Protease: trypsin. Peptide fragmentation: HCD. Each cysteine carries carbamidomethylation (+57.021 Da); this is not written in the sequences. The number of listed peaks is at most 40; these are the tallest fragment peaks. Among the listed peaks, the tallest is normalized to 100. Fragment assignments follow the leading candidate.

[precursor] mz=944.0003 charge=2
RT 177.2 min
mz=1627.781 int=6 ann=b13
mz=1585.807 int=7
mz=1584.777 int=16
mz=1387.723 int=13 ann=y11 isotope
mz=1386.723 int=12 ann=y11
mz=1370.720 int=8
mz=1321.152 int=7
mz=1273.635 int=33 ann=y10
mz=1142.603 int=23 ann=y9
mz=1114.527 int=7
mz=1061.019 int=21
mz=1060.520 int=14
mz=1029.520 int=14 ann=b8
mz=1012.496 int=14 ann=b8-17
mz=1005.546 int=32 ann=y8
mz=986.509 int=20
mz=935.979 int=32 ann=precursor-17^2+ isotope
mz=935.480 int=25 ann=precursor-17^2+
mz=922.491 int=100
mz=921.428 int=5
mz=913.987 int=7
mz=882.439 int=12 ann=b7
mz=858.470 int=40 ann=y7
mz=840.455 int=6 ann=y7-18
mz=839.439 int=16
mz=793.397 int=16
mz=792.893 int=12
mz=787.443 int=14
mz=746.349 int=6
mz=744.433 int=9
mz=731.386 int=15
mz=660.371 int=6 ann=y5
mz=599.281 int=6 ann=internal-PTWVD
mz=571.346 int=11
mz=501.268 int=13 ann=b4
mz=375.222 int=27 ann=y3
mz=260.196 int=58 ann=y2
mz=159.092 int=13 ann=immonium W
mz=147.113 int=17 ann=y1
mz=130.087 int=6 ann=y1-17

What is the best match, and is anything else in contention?
(+43.01)-LSEKIMHFPTWVDLK [99%]

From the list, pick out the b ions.
b4, b7, b8 and b13.

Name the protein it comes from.
ATP-dependent RNA helicase DDX1 (DDX1, Q92499), residues 418 to 432.

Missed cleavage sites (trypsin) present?
Cleavage was missed after K4, for a total of 1.